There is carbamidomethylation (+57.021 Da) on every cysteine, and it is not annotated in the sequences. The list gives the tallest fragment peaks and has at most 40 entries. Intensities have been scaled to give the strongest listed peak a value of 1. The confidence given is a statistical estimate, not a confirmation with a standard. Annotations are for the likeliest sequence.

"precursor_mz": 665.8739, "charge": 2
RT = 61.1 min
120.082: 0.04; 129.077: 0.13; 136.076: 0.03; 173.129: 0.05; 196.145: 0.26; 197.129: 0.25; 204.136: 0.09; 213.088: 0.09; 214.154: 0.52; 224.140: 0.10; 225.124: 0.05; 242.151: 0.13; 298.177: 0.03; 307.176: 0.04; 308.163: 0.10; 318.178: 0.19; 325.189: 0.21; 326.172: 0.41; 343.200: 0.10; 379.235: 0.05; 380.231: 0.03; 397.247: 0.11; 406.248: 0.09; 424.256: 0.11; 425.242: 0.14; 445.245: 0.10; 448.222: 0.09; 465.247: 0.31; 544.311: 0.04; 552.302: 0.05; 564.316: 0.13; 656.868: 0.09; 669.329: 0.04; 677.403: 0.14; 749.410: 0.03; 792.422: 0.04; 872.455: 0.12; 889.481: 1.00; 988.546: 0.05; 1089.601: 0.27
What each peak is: {"y8": 889.48, "a2": 214.15, "b3-17": 326.17, "y4": 465.25, "y10": 1089.60, "VP internal": 197.13, "b3-18": 325.19, "y3": 318.18, "b4-17": 425.24, "y6": 677.40, "b2": 242.15, "y5": 564.32, "y8-17": 872.46, "b4-18": 424.26, "b3": 343.20, "b2-18": 224.14, "y8^2+": 445.25, "y2": 204.14, "precursor-18^2+": 656.87, "y4-17": 448.22, "PD internal": 213.09, "y9": 988.55, "b2-17": 225.12, "imm F": 120.08, "y7": 792.42, "TVP internal": 298.18}
Candidate: QITVPDLVFNGK
Confidence in the match: secure
Also possible: none close
Modified residues: none | Theoretical neutral mass: 1329.7293 Da | Mass error: +3.0 ppm | Matched intensity: 82% | Cleavages seen: 9 of 11 | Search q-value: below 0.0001 | Source protein: DUF945 domain-containing protein (BruAb1_0769, Q57DZ7) | Protein positions: 102-113 | Species: Brucella abortus | Observed mass: 1329.733 Da | Order not shown by the fragments: Q1-I2, G11-K12

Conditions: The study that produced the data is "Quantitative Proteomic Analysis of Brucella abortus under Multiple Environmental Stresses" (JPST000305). Species sampled: Brucella abortus. Sample details: strain: 104-M; material: cells. Peptides were produced with trypsin as the protease. Instrument | Q Exactive.